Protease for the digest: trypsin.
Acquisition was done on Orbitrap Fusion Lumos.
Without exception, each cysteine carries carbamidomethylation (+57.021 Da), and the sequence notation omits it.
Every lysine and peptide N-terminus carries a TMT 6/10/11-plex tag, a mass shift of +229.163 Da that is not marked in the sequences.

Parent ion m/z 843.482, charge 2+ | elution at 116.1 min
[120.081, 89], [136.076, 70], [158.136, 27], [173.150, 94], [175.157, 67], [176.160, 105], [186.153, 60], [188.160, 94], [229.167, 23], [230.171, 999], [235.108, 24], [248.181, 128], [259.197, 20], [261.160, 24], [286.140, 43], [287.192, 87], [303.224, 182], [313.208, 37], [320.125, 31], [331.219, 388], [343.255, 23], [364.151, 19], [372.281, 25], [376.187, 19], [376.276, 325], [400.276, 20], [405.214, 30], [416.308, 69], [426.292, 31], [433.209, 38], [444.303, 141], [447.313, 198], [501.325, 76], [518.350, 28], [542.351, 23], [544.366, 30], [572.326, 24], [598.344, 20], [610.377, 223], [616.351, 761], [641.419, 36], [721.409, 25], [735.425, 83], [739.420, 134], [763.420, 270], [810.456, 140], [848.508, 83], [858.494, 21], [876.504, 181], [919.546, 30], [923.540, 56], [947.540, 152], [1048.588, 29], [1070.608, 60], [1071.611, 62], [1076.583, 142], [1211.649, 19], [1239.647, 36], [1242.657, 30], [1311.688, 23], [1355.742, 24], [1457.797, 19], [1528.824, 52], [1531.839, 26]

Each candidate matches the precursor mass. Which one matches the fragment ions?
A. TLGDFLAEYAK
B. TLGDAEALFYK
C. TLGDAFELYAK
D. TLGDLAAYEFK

It is A, TLGDFLAEYAK.

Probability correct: 0.99
Assignments: {"120.081": "F immonium", "136.076": "Y immonium", "230.171": "cleaved tag", "235.108": "internal-YA", "261.160": "internal-FL", "286.140": "internal-LGD", "303.224": "a1", "320.125": "internal-GDF", "331.219": "b1", "364.151": "internal-AEY", "376.187": "internal-DFL", "376.276": "y1", "416.308": "a2", "426.292": "b2-18", "433.209": "internal-LGDF", "444.303": "b2", "447.313": "y2", "501.325": "b3", "598.344": "b4-18", "610.377": "y3", "616.351": "b4", "721.409": "y4-18", "735.425": "a5", "739.420": "y4", "763.420": "b5", "810.456": "y5", "848.508": "a6", "858.494": "b6-18", "876.504": "b6", "919.546": "a7", "923.540": "y6", "947.540": "b7", "1048.588": "a8", "1070.608": "y7", "1071.611": "y7 iso1", "1076.583": "b8", "1211.649": "a9", "1239.647": "b9", "1242.657": "y9", "1355.742": "y10"}